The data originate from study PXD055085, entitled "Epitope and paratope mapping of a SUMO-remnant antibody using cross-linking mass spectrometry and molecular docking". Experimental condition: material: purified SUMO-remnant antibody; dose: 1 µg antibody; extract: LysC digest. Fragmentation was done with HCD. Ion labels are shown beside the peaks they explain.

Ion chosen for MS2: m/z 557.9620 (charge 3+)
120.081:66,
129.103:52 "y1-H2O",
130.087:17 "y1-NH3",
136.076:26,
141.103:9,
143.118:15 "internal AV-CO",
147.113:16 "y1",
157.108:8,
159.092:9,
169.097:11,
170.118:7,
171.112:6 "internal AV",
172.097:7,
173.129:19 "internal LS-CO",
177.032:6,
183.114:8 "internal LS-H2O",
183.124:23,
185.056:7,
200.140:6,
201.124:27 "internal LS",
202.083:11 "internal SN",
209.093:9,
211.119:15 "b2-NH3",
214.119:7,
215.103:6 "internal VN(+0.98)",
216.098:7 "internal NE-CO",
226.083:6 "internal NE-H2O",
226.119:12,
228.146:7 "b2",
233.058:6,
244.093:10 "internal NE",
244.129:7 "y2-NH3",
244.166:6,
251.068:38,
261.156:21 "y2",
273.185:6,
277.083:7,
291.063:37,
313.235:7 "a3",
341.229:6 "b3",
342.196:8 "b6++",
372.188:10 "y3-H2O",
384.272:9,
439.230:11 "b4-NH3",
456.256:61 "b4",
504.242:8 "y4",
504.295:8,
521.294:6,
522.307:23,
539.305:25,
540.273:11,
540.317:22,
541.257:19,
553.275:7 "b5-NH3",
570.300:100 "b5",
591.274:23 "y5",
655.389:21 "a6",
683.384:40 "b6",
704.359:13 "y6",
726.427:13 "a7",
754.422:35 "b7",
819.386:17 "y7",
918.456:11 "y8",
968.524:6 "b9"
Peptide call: RAIDNLAVN(+0.98)LSNENK, 0.99
Mods: deamidation on N9; Molecular formula: C69H118N22O26; Monoisotopic mass: 1670.8588 Da; Precursor mass error: +3.2 ppm; Matched intensity: 60%; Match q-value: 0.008; Residues the ladder does not order: R1-A2, N12-E13